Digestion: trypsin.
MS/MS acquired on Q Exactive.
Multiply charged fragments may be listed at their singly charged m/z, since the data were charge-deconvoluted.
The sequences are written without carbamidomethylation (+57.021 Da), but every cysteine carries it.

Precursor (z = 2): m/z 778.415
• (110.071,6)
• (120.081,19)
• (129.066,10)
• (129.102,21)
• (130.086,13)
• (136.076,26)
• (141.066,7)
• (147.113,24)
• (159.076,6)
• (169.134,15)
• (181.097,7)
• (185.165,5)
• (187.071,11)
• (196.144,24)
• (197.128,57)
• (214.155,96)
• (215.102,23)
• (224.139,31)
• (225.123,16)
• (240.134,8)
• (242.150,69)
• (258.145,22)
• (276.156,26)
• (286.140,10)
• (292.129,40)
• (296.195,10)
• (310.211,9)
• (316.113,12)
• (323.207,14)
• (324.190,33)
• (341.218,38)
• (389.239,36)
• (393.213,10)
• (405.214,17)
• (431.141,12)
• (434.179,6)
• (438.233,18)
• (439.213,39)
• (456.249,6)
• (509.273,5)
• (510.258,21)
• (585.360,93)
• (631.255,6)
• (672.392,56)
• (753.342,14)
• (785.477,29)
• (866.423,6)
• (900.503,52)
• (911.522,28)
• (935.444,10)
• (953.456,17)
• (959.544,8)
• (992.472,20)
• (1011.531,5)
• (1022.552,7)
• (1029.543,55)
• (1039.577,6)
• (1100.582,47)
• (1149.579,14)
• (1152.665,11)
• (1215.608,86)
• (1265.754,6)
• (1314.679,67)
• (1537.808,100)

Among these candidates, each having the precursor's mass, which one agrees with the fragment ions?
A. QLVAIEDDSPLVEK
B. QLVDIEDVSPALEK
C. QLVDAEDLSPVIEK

C: QLVDAEDLSPVIEK.

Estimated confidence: 99%
Matched peaks: 129.10: y1-H2O | 130.09: y1-NH3 | 147.11: y1 | 159.08: int. DA-CO | 169.13: int. PV-CO | 187.07: int. DA | 197.13: int. PV | 214.16: a2 | 215.10: int. VD | 224.14: b2-H2O | 225.12: b2-NH3 | 242.15: b2 | 258.15: y2-H2O | 276.16: y2 | 286.14: int. VDA | 310.21: int. PVI | 316.11: int. DAE | 323.21: b3-H2O | 324.19: b3-NH3 | 341.22: b3 | 389.24: y3 | 431.14: int. DAED | 438.23: b4-H2O | 439.21: b4-NH3 | 456.25: b4 | 509.27: b5-H2O | 510.26: b5-NH3 | 585.36: y5 | 672.39: y6 | 753.34: b7-H2O | 785.48: y7 | 866.42: b8-H2O | 900.50: y8 | 953.46: b9-H2O | 1011.53: y9-H2O | 1029.54: y9 | 1100.58: y10 | 1149.58: b11-H2O | 1215.61: y11 | 1314.68: y12